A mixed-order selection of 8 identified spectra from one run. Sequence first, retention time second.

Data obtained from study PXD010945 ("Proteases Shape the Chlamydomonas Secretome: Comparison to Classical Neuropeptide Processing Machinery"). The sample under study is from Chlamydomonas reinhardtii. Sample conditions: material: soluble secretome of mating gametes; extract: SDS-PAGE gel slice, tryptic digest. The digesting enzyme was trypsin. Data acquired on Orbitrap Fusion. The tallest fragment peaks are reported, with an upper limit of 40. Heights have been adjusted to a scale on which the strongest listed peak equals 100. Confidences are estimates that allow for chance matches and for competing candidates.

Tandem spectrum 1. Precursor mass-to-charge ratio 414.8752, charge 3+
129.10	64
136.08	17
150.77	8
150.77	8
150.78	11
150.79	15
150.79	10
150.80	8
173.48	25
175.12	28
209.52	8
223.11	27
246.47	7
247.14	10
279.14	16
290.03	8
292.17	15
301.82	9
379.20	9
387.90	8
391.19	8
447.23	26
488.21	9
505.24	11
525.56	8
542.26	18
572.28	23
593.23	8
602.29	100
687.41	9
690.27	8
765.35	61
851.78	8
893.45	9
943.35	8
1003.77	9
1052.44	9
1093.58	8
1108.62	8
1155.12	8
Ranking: {"VSYKYPNTDR": "99%"}
Peak identities:
  602.29 y_5
  765.35 y_6
  175.12 y_1
  447.23 y_7(2+)
  572.28 y_9(2+)
  542.26 SYKY internal
  136.08 immonium Y
  292.17 YK internal
  505.24 y_4
  893.45 y_7
  379.20 SYK internal
  488.21 y_4-NH3
  391.19 y_3
Eluted at 33.9 min

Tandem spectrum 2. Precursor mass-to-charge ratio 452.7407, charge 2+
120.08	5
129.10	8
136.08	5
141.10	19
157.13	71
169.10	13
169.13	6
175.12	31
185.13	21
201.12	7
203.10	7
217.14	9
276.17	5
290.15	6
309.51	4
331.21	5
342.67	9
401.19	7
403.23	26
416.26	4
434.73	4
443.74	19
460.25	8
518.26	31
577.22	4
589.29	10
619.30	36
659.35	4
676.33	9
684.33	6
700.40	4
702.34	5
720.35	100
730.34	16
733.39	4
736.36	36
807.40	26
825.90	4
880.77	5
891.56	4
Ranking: {"ALTTDIDR": "99%"}
Peak identities:
  720.35 y_6
  157.13 a_2
  619.30 y_5
  518.26 y_4
  175.12 y_1
  403.23 y_3
  185.13 b_2
  443.74 p-H2O(2+)
  203.10 TT internal
  290.15 y_2
  702.34 y_6-H2O
Eluted at 40.2 min

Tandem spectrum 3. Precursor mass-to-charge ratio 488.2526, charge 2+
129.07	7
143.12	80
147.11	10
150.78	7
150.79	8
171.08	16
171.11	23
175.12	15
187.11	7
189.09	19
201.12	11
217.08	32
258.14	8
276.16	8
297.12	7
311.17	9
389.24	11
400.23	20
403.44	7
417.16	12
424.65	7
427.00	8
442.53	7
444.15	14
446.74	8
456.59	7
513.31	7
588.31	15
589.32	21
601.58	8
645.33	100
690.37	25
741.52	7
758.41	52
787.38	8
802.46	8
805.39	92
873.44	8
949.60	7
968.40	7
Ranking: {"AVDTAELEK": "99%"}
Peak identities:
  805.39 y_7
  143.12 a_2
  690.37 y_6
  171.11 b_2
  589.32 y_5
  417.16 DTAE internal
  389.24 y_3
  147.11 y_1
  276.16 y_2
  258.14 a_3
  787.38 y_7-H2O
Eluted at 36.3 min

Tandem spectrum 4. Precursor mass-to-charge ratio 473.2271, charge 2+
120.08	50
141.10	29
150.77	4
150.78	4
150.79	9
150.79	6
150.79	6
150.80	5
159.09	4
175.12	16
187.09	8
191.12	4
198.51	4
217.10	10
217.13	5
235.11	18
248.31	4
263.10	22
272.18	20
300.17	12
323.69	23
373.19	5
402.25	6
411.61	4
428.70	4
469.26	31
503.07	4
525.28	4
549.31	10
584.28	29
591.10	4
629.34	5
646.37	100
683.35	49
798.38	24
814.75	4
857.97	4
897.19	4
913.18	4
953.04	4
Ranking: {"FDVDFFR": "99%"}
Peak identities:
  120.08 immonium F
  683.35 y_5
  469.26 y_3
  584.28 y_4
  798.38 y_6
  263.10 b_2
  235.11 a_2
  175.12 y_1
Eluted at 102.1 min

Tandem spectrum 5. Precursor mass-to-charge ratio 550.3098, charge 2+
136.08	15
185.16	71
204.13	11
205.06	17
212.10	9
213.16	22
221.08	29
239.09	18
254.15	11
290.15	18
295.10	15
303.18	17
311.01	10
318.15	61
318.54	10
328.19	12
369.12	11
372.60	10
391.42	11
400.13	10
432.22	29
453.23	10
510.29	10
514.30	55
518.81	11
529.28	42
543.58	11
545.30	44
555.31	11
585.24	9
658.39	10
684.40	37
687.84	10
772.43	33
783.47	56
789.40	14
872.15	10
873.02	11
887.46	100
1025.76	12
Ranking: {"LVDNLLEAGR": "99%"}
Peak identities:
  887.46 y_8
  185.16 a_2
  545.30 y_5
  772.43 y_7
  432.22 y_4
  213.16 b_2
  303.18 y_3
  328.19 b_3
  555.31 b_5
  658.39 y_6
Eluted at 74.2 min

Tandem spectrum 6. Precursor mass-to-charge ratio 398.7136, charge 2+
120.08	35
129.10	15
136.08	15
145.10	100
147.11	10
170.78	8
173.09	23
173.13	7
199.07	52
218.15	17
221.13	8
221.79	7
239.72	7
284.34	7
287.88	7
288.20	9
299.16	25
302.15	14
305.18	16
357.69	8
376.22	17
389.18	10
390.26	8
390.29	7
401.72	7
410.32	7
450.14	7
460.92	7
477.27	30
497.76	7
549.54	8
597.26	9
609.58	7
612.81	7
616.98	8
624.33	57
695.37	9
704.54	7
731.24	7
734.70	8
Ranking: {"TAFTASAK": "99%"}
Peak identities:
  145.10 a_2
  624.33 y_6
  120.08 immonium F
  477.27 y_5
  173.09 b_2
  376.22 y_4
  218.15 y_2
  305.18 y_3
  129.10 y_1-H2O
  302.15 b_3-H2O
  147.11 y_1
  695.37 y_7
Eluted at 25.2 min

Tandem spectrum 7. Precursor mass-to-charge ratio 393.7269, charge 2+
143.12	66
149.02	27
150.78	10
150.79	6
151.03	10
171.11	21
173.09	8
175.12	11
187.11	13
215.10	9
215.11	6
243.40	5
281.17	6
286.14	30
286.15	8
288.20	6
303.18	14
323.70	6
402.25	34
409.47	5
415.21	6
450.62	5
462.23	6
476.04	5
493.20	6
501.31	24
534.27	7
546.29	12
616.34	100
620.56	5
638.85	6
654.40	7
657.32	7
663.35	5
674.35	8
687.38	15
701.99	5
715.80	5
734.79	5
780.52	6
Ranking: {"AVDVVAGR": "99%"}
Peak identities:
  616.34 y_6
  143.12 a_2
  402.25 y_4
  286.14 b_3
  501.31 y_5
  171.11 b_2
  303.18 y_3
  187.11 VD-CO internal
  175.12 y_1
  215.10 VD internal
  286.15 y_3-NH3
  215.11 y_2-NH3
Eluted at 31.4 min

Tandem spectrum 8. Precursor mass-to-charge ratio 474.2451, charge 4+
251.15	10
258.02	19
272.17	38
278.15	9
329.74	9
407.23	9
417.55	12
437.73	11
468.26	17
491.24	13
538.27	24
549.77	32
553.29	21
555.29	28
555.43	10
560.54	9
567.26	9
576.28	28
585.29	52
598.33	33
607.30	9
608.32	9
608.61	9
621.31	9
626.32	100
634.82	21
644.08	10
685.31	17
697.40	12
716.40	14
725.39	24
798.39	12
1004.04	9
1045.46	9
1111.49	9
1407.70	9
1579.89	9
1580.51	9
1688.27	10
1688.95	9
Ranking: {"RPVDSAVATQALM[Oxidation]HEPR": "99%"}
Peak identities:
  626.32 b_6
  585.29 y_10(2+)
  272.17 y_2
  598.33 a_6
  549.77 y_9(2+)
  576.28 y_10-H2O(2+)
  555.29 b_5
  725.39 b_7
  538.27 y_4
  553.29 y_10-CH4SO(2+)
  634.82 y_11(2+)
  468.26 b_4
  685.31 y_5
  697.40 a_7
  798.39 y_6
  278.15 b_5(2+)
  608.32 b_6-H2O
  621.31 y_5-CH4SO
Eluted at 52.7 min